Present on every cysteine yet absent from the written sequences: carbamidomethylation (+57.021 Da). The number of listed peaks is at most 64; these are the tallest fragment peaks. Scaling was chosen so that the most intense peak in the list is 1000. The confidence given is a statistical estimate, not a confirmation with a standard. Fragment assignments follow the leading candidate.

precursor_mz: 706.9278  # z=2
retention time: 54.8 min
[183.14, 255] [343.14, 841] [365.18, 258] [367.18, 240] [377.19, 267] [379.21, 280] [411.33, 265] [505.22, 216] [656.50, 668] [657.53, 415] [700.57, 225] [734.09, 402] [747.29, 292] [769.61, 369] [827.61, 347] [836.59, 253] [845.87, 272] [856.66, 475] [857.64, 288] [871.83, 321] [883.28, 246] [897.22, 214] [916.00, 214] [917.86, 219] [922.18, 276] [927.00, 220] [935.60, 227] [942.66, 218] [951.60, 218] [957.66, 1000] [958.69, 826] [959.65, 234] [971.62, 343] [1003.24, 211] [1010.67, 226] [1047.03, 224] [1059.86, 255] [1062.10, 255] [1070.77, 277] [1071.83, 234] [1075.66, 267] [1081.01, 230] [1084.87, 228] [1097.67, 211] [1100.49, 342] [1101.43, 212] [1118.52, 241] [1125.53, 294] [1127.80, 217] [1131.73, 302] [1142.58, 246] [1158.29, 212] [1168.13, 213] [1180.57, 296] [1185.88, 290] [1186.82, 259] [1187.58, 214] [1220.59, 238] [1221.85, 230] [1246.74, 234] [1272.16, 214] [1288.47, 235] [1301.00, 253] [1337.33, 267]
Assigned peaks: b3 (343.14); y6 (656.50); y7 (769.61); y8 (856.66); y8 M+1 (857.64); y9 (957.66); y10 (1070.77); y10 M+1 (1071.83); a11 (1097.67); y11 (1185.88); y11 M+1 (1186.82); b12-NH3 (1221.85)
Match: INDITSIAALLIR (confidence 0.99)
Chemical formula: C63H113N17O19 | Intensity explained: 27% | Bond coverage: 6 of 12 | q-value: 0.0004 | Source protein: Proline--tRNA ligase (proS, P57333)

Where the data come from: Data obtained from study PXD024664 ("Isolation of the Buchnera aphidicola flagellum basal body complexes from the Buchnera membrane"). The sample material stems from Buchnera aphidicola str. APS (Acyrthosiphon pisum). Experimental condition: strain: APS (symbiont of Acyrthosiphon pisum); material: Buchnera cells isolated from pea aphids; host: Acyrthosiphon pisum line LSR1, 4th instar. enzyme=trypsin. Spectra from Orbitrap Fusion. Expect fragment mass errors of up to 0.5 m/z.